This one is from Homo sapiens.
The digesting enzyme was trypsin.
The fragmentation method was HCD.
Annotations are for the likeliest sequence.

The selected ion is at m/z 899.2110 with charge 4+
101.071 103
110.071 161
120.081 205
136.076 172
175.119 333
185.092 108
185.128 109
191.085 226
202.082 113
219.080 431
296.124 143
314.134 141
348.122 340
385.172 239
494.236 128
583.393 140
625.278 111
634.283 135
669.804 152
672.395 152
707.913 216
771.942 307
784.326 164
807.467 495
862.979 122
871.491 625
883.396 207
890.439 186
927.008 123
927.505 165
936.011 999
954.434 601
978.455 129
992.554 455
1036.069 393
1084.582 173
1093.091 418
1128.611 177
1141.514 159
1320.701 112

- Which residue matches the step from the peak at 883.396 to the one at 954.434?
  Gap: 71.038 | Match: alanine (A) | Residue mass: 71.037

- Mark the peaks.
  101.071  Imm-Q
110.071  Imm-H
136.076  Imm-Y
175.119  y1
185.092  PS internal
191.085  a2
202.082  NS internal
219.080  b2
296.124  PSE-H2O internal
314.134  PSE internal
348.122  b3
385.172  APSE internal
583.393  y5
625.278  b12-H2O^2
634.283  b12^2
669.804  b13^2
672.395  y12^2
707.913  y13^2
771.942  y14^2
784.326  b7
807.467  y15^2
862.979  y16-NH3^2
871.491  y16^2
883.396  b8
890.439  b9-CH4SO
927.008  y17-H2O^2
927.505  y17-NH3^2
936.011  y17^2
954.434  b9
992.554  y18^2
1036.069  y19^2
1084.582  y20-NH3^2
1093.091  y20^2
1128.611  y21^2
1320.701  y25^2

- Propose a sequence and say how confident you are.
  M[Oxidation]AEIGEHVAPSEAANSLEQAQAAAERLGYPVLVR
Certainty: near certain, 99%
Not ruled out: n/a

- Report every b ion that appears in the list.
  b2, b3, b7, b8, b9, b12 and b13.

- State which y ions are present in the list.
  y1, y5, y12, y13, y14, y15, y16, y17, y18, y19, y20, y21 and y25.